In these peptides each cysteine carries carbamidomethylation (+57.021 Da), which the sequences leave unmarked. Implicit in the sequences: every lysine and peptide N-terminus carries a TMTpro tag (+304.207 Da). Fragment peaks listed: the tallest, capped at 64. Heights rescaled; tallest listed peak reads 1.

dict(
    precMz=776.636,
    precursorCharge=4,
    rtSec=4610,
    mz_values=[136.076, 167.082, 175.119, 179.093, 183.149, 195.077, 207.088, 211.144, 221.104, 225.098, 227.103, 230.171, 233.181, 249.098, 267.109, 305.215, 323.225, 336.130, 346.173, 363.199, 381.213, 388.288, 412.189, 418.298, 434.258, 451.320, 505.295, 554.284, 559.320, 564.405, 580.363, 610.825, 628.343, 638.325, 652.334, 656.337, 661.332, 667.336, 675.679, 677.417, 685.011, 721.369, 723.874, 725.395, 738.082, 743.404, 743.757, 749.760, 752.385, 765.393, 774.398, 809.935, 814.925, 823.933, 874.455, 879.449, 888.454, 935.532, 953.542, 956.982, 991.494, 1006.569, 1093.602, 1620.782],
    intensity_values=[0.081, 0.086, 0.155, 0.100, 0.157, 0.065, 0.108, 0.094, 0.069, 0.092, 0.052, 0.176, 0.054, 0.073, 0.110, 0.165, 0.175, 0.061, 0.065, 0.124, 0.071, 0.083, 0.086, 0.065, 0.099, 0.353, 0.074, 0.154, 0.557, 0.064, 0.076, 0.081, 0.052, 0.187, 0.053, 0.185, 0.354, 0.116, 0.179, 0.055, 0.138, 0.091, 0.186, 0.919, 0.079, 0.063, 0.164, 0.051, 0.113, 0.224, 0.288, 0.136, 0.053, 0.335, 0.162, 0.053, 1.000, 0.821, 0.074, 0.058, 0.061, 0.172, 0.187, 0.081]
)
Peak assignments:
175.12,y(1)
183.15,internal LP-CO
207.09,internal HS-H2O
211.14,internal LP
225.10,internal HS
227.10,internal PE
249.10,internal EH-H2O
267.11,internal EH
305.22,tag ion
346.17,y(3)-NH3
363.20,y(3)
412.19,y(7)^2
434.26,b(1)
505.30,b(2)
554.28,b(7)^2
559.32,y(5)
610.83,b(8)^2
628.34,y(6)-H3PO4
638.33,b(14)^3
667.34,b(15)^3
721.37,b(4)
723.87,b(10)^2
725.40,y(7)-H3PO4
765.39,b(11)-H2O^2
774.40,b(11)^2
814.93,b(12)-H2O^2
823.93,b(12)^2
879.45,b(13)-H2O^2
888.45,b(13)^2
935.53,y(9)-H3PO4
956.98,b(14)^2
991.49,b(15)-H2O^2
1006.57,y(10)-H3PO4
1093.60,y(11)-H3PO4
Putative IDs:
  EASETERLPETVEHSAPLPS[+79.9663]PVSTR (99%)
Explained intensity: 67%; Protein match: GON-4-like protein (Gon4l, Q9DB00); Species: Mus musculus; Order not shown by the fragments: S3-E4, T5-R7, P9-E10, A16-L18, P19-S20, P21-V22, S23-T24

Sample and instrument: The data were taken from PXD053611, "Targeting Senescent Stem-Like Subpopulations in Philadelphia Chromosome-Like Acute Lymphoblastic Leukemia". Sample origin: Mus musculus. Sample details: run type: fraction series; material: leukemia cells from xenograft; health: CRLF2-rearranged Ph-like B-cell acute lymphoblastic leukemia; treatment: ruxolitinib in vivo; extract: TiO2 phosphopeptide enrichment; mixed channels: ruxolitinib 0, 3, 7, 28, 56 days in two xenograft models; fraction: 18. Digestion of the proteins employed trypsin. Tandem mass spectra were obtained on Q Exactive HF by means of HCD fragmentation.